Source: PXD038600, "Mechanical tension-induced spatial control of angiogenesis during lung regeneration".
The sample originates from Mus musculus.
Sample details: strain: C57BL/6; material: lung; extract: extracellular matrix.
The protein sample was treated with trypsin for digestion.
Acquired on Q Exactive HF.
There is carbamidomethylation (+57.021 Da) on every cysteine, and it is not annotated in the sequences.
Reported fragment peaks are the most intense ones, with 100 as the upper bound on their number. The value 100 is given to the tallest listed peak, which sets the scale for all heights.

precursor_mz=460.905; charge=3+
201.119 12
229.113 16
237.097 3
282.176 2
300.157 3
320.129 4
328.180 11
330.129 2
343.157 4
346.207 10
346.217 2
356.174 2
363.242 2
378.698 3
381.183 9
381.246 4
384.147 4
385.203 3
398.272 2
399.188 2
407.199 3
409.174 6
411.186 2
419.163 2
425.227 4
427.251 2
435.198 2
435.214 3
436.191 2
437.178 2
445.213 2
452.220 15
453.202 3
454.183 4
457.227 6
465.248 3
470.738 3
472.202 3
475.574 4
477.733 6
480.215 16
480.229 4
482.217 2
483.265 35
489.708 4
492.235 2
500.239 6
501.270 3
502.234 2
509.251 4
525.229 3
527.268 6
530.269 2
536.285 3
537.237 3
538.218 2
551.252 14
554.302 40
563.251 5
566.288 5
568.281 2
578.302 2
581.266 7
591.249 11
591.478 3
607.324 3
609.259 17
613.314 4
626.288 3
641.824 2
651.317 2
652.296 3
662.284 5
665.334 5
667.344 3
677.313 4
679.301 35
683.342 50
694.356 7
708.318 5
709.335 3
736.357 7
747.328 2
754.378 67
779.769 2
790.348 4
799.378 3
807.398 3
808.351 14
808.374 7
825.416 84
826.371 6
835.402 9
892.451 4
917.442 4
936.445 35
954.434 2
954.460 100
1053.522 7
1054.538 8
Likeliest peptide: VDLVEAAEAHAQK
Assignment confidence: confident
Mods: none | Formula: C59H97N17O21 | Calculated mass: 1379.7045 Da | Intensity explained: 53% | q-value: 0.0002 | Precursor neutral mass: 1379.693 Da
What each peak is:
328.180,b3
343.157,internal-AAEA
346.207,y3
427.251,b4
457.227,internal-DLVE
477.733,y9(2+)
483.265,y4
509.251,b10-H2O(2+)
527.268,y10(2+)
554.302,y5
665.334,y6-H2O
683.342,y6
754.378,y7
807.398,y8-H2O
825.416,y8
936.445,y9-H2O
954.460,y9
1053.522,y10